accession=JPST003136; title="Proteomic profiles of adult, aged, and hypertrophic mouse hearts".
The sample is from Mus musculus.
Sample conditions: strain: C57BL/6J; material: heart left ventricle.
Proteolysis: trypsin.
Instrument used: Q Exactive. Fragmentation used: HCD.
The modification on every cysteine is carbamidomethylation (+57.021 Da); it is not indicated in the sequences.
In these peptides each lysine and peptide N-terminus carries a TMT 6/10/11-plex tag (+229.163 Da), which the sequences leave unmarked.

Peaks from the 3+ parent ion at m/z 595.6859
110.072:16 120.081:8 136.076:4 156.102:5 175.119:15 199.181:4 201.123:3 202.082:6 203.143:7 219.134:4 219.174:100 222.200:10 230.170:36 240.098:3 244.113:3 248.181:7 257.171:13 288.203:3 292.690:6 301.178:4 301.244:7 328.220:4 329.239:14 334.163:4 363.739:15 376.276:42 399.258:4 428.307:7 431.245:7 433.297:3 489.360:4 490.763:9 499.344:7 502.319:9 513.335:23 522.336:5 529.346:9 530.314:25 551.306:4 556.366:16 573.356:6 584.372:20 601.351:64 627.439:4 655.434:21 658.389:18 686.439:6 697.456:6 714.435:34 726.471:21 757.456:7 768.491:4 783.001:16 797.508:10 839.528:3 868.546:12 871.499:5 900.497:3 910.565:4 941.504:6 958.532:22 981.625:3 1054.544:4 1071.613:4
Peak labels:
- 175.119: y1
- 230.170: tag ion
- 288.203: y2
- 431.245: b3
- 502.319: a4
- 529.346: y4
- 530.314: b4
- 573.356: a5
- 601.351: b5
- 658.389: y5
- 686.439: a6
- 714.435: b6
- 757.456: y6
- 871.499: y7
- 941.504: y8-NH3
- 958.532: y8
- 1071.613: y9
Candidate: GSGVALLSNVEQLLR - almost certain, 99%
Modified residues: only the fixed ones
Molecular formula: C75[13C]4H138N21[15N]O24
Theoretical neutral mass: 1784.0359 Da
Matched intensity: 35%
Bonds covered: 11 of 14
Protein's organism: Mus musculus